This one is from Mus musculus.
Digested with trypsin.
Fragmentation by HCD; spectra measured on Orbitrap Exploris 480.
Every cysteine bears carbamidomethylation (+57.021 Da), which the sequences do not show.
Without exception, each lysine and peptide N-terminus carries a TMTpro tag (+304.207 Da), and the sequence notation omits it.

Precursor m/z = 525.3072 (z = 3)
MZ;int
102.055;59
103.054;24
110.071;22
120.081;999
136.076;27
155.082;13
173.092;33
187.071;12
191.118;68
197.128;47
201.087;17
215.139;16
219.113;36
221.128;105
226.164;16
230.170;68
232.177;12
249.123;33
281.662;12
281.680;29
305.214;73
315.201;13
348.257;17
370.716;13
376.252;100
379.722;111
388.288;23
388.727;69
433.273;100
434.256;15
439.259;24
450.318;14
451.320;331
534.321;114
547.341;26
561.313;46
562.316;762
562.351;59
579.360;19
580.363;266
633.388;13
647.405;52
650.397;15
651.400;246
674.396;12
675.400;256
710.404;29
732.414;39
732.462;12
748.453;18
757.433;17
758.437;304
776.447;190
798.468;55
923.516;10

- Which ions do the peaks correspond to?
  102.06 E immonium
120.08 F immonium
173.09 internal AE-28
187.07 internal GE
191.12 internal FA-28
197.13 internal IT-18
201.09 internal AE
215.14 internal IT
219.11 internal FA
221.13 internal TF-28
226.16 y1(2+)
249.12 internal TF
281.68 y2-18(2+)
305.21 whole tag
348.26 a1
376.25 b1
433.27 b2
451.32 y1
534.32 a3
562.32 b3
562.35 y2-18
580.36 y2
633.39 y3-18
647.41 a4
651.40 y3
675.40 b4
748.45 a5
758.44 b5-18
776.45 b5
798.47 y4
923.52 b6

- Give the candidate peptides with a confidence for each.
  1) AGEITFAEK 99%

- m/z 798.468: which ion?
  Assignment for m/z 798.468: y4, i.e. the last 4 residues (FAEK), charge 1+.

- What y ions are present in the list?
  y1, y2, y3 and y4.